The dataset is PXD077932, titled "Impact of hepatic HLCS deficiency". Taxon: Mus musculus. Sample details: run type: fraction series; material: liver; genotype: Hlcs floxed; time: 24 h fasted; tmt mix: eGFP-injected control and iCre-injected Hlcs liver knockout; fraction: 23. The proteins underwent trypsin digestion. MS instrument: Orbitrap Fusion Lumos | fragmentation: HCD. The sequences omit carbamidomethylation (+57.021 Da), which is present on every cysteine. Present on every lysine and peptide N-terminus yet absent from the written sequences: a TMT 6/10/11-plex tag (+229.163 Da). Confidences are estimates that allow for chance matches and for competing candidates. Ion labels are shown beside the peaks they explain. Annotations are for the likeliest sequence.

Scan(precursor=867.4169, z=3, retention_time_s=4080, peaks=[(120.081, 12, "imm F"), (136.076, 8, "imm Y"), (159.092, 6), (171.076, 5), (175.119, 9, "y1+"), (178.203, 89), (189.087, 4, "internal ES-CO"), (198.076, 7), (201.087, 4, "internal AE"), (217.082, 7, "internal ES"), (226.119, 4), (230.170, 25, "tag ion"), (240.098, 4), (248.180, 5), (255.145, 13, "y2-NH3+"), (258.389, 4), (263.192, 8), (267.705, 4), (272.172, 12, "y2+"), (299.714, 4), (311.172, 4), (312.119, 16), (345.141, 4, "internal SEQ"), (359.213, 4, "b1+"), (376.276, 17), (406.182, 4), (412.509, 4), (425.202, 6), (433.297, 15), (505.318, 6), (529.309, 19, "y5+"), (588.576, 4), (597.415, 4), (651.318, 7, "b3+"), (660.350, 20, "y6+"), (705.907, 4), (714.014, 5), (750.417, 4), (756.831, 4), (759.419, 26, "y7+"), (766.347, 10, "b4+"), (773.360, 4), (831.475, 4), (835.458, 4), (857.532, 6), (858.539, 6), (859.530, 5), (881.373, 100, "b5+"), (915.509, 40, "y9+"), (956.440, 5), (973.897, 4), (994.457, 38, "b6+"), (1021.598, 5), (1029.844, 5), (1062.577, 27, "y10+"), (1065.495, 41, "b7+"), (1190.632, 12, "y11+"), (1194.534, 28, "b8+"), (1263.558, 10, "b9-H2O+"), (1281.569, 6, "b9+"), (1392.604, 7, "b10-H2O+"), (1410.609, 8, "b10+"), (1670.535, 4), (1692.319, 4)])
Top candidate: EEYDDLAESEQFGVVMGTVPR
Certainty: 99%
Molecular formula: C110[13C]4H175N26[15N]O40S
Error: -1.0 ppm
Intensity explained: 63%
Taxon: Mus musculus
Measured neutral mass: 2599.229 Da